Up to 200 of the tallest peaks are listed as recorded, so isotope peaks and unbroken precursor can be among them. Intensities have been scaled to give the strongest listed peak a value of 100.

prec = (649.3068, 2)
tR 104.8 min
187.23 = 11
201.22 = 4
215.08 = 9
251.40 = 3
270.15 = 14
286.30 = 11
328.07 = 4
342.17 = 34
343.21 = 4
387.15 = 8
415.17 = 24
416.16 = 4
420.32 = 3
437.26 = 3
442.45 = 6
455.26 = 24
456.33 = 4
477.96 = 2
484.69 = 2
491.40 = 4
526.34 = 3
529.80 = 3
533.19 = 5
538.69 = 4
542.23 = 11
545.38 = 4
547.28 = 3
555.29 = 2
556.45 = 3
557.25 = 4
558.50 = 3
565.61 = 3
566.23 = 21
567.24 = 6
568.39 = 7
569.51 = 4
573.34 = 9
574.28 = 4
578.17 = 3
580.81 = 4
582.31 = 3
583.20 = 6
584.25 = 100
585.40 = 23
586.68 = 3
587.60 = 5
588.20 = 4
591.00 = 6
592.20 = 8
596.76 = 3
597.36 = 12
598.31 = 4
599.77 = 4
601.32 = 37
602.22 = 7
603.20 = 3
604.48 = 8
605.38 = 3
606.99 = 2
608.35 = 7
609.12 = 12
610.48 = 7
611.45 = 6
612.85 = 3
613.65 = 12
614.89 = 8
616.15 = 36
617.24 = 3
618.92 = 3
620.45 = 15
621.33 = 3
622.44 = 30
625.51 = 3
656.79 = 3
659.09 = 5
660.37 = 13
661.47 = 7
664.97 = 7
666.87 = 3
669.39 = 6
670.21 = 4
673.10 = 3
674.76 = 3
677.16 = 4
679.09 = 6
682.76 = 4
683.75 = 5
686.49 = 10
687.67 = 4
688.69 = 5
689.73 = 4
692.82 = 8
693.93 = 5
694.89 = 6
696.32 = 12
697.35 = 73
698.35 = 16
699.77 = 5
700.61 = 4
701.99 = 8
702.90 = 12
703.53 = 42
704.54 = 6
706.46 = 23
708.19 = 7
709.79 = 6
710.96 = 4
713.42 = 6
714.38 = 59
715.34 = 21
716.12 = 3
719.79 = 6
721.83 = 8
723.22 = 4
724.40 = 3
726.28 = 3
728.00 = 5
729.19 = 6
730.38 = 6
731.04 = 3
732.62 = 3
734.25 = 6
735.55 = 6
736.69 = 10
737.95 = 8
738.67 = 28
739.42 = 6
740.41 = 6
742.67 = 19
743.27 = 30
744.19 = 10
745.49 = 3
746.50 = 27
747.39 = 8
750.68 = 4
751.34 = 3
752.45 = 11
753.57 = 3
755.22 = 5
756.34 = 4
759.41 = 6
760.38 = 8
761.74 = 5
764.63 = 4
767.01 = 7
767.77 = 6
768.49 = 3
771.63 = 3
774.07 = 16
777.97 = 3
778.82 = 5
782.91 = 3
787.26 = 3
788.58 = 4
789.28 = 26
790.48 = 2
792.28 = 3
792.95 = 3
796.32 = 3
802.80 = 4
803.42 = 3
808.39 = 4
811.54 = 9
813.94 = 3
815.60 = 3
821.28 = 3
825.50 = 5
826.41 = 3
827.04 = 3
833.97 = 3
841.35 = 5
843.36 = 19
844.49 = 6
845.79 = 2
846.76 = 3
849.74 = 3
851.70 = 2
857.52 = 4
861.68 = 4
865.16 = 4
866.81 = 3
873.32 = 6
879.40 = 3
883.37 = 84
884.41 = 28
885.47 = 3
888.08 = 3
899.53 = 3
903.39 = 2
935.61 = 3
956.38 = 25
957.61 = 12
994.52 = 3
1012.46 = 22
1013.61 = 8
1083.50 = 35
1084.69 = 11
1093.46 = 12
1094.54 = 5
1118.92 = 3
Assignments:
584.25,y5
883.37,y7
697.35,y6
714.38,b6
601.32,b5
1083.50,y9
342.17,y3
884.41,y7+i
956.38,b8
455.26,y4
415.17,b4
585.40,y5+i
1012.46,y8
715.34,b6+i
566.23,y5-H2O
843.36,b7
698.35,y6+i
1093.46,b9
696.32,b6-H2O
1084.69,y9+i
542.23,y9^2
215.08,b2
387.15,a4
1013.61,y8+i
602.22,b5+i
844.49,b7+i
583.20,b5-H2O
567.24,y5-H2O+i
1094.54,b9+i
456.33,y4+i
416.16,b4+i
Candidate: DVAEWLEIHGE (confident, 99%)
Modifications: none
Mass error: +0.3 ppm
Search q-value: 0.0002
From protein: Endoplasmic reticulum chaperone BiP (bip1, P36604)
Residues: 605-615
Protein's organism: Schizosaccharomyces pombe

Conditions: The sample under study is from Schizosaccharomyces pombe OY26. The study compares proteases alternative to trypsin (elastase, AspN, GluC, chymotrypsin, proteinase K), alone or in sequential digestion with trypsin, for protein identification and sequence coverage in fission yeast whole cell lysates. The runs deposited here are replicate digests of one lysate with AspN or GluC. Sample conditions: strain: oy26; material: whole cell lysate; extract: in-gel digest with AspN. The sample was digested using Asp-N. Setup: LTQ Orbitrap Elite, CID. Low-resolution MS/MS; allow 0.5 m/z on fragment masses.